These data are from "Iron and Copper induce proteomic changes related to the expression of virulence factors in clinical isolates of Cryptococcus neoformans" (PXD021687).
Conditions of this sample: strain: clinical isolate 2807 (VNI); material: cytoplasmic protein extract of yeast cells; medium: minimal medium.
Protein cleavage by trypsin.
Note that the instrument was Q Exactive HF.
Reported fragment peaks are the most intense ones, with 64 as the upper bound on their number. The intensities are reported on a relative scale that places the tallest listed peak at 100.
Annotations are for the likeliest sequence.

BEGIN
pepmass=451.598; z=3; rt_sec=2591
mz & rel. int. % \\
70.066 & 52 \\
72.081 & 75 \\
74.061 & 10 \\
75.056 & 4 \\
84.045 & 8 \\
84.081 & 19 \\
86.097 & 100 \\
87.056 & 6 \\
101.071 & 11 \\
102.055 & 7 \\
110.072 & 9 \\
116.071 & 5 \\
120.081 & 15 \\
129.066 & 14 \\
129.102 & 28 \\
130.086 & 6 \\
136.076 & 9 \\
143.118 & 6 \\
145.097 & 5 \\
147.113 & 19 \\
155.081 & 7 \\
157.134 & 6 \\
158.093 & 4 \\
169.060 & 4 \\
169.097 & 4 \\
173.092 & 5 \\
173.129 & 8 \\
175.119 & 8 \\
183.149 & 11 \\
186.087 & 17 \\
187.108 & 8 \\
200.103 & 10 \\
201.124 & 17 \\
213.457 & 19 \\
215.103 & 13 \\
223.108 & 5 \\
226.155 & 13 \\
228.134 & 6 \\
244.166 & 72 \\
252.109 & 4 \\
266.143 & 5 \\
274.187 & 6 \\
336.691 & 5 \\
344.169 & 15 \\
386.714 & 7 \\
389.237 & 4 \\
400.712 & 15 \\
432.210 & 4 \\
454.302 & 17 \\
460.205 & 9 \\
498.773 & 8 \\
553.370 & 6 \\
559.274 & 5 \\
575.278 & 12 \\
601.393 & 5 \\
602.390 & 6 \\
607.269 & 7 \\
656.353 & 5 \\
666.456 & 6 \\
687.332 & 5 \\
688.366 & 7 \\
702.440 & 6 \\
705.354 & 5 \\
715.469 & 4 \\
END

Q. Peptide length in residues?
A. Its length is 13 residues.

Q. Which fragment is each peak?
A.
| m/z | ion |
|---|---|
| 147.113 | y1+ +K |
| 74.061 | y1++ |
| 244.166 | y2+ +P |
| 454.302 | y4+ +PI |
| 553.370 | y5+ +V |
| 666.456 | y6+ +I |
| 252.109 | b3+ +GGH |
| 460.205 | b5+ +AH |
| 559.274 | b6+ +V |
| 687.332 | b7+ +Q |
| 344.169 | b7++ |
| 400.712 | b8++ +I |
| 498.773 | b10++ +VP |
| 129.102 | y1-H2O+ |
| 130.086 | y1-NH3+ |
| 226.155 | y2-H2O+ |
| 87.056 | a2+ |
| 432.210 | a5+ |
| 228.134 | int. VQ |
| 70.066 | immonium P |
| 72.081 | immonium V |
| 84.045 | immonium Q-NH3 |
| 84.081 | immonium K-NH3 |
| 86.097 | immonium L/I |
| 101.071 | immonium Q |
| 110.072 | immonium H |

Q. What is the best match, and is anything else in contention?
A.
  GGHAHVQIVPIPK [99%]
Probable co-eluting peptide: AGATLVIEK [z=2] - b2+ 129.066, b3+ 200.103, y3+ 389.237, y5+ 601.393, y6+ 702.440